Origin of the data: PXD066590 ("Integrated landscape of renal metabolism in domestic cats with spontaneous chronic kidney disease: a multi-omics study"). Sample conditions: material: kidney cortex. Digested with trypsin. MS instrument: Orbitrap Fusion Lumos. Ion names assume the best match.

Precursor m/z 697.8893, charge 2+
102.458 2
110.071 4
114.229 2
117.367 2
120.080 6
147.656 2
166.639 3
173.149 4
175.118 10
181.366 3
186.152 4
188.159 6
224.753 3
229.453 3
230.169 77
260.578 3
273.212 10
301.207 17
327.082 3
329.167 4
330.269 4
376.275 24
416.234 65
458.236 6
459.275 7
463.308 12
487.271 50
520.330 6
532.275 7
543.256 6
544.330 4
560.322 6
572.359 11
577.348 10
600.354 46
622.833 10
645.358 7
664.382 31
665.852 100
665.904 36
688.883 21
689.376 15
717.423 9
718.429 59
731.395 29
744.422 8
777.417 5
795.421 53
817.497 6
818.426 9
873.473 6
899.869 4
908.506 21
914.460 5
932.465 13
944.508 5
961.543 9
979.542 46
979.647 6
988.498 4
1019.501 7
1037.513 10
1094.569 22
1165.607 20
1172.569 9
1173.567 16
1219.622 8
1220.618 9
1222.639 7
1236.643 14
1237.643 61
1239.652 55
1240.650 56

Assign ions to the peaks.
230.169 intact tag | 273.212 a1+ | 301.207 b1+ | 376.275 y1+ | 416.234 b2+ | 459.275 a3+ | 463.308 y2+ | 487.271 b3+ | 560.322 y3-NH3+ | 572.359 a4+ | 577.348 y3+ | 600.354 b4+ | 664.382 y4+ | 688.883 p-H2O++ | 689.376 p-NH3++ | 731.395 b5+ | 777.417 y5-H2O+ | 795.421 y5+ | 818.426 b6+ | 908.506 y6+ | 914.460 b7-H2O+ | 932.465 b7+ | 979.542 y7+ | 1019.501 b8+ | 1094.569 y8+

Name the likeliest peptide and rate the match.
(tmt)-ADAIMSNSK(tmt) (0.99)

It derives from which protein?
Globin A1 (GLNA1, M3WVZ4), residues 52 to 60.

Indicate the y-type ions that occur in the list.
y1, y2, y3, y4, y5, y6, y7 and y8.